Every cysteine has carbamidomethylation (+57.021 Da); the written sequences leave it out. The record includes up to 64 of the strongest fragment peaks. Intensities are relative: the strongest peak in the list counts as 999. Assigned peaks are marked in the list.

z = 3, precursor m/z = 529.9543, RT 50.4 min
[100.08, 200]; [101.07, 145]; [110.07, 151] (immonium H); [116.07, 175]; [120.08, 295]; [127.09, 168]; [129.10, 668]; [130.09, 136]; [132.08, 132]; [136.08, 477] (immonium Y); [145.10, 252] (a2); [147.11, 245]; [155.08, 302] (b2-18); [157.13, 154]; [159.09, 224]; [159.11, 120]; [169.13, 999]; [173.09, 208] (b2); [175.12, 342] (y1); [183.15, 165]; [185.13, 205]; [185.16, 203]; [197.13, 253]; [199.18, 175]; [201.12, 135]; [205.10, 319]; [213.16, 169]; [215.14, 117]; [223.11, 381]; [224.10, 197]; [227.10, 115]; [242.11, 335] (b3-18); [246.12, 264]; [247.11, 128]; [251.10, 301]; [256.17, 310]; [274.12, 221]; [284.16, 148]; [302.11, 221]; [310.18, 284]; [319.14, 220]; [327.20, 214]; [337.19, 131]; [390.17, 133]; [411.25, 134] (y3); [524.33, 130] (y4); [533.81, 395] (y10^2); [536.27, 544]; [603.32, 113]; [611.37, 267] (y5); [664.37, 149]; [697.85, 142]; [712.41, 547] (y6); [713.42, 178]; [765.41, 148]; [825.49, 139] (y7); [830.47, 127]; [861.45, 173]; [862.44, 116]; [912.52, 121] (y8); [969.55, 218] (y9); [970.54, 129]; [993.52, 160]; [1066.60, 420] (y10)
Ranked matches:
  ATSYVPGSITSIVHR | 99%
PTMs: none
Chemical formula: C70H114N20O22
Mass error: -0.4 ppm
Explained intensity: 29%
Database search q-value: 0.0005
Measured neutral mass: 1586.841 Da

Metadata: The proteins were cleaved with trypsin. MS used: Q Exactive.